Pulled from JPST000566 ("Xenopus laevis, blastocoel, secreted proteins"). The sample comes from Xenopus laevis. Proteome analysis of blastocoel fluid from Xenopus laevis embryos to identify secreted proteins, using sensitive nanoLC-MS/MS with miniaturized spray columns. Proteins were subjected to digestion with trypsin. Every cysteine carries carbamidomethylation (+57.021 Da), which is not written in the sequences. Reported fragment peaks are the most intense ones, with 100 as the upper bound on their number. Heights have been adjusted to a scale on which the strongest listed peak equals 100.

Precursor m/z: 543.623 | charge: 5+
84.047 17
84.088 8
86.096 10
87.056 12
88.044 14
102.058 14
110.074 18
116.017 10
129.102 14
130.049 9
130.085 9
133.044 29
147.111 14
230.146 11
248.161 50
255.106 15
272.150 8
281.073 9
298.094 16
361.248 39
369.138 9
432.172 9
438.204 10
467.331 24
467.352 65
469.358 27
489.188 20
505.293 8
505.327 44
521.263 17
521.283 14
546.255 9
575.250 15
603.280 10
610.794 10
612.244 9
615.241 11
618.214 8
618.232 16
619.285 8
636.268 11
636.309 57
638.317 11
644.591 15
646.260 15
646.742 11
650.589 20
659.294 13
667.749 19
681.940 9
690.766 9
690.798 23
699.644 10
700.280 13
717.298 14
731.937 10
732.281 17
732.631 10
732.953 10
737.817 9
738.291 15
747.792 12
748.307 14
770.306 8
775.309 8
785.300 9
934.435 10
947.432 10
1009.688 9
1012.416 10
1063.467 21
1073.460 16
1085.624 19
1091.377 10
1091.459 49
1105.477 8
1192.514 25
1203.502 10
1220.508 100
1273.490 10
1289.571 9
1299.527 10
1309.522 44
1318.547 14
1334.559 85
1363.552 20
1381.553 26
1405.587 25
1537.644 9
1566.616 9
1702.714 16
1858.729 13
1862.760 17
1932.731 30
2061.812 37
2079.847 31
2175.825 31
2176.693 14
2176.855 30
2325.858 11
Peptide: DRCGETRSEENACHCSEDCITK
Confidence: possible, 50%
Other contenders: DRCGETRSEENACHCSEDCLTK (possible, 50%)
I/L variants: identical fragment masses.
Marked peaks under the best match: 147.111 is y1 +K | 248.161 is y2 +T | 361.248 is y3 +I | 521.283 is y4 +C | 636.309 is y5 +D | 1012.416 is y8 +CSE | 575.250 is y9²⁺ +H | 1309.522 is y10 +C | 690.766 is y11²⁺ +A | 747.792 is y12²⁺ +N | 699.644 is y17³⁺ | 432.172 is b3 +DRC | 489.188 is b4 +G | 618.232 is b5 +E | 438.204 is b7²⁺ +TR | 1091.459 is b9 +SE | 546.255 is b9²⁺ | 1220.508 is b10 +E | 1334.559 is b11 +N | 667.749 is b11²⁺ | 1405.587 is b12 +A | 1702.714 is b14 +CH | 1862.760 is b15 +C | 650.589 is b16³⁺ +S | 731.937 is b18³⁺ +ED | 785.300 is b19³⁺ +C | 129.102 is y1-H2O | 130.085 is y1-NH3 | 230.146 is y2-H2O | 619.285 is y5-NH3 | 748.307 is y6-NH3 | 646.260 is y10-H2O²⁺ | 646.742 is y10-NH3²⁺ | 1363.552 is y11-NH3 | 2079.847 is y17-NH3 | 255.106 is b2-NH3 | 1073.460 is b9-H2O | 1203.502 is b10-NH3 | 1932.731 is b16-NH3 | 2061.812 is b17-NH3 | 2175.825 is b18-H2O | 2176.693 is b18-NH3 | 1063.467 is a9 | 1192.514 is a10 | 369.138 is int ACH | 84.047 is imm(E-H2O) | 86.096 is imm(L/I) | 87.056 is imm(N) | 102.058 is imm(E) | 110.074 is imm(H) | 133.044 is imm(C(cam)) | 732.281 is b18³⁺ iso1 | 2176.855 is b18-H2O iso1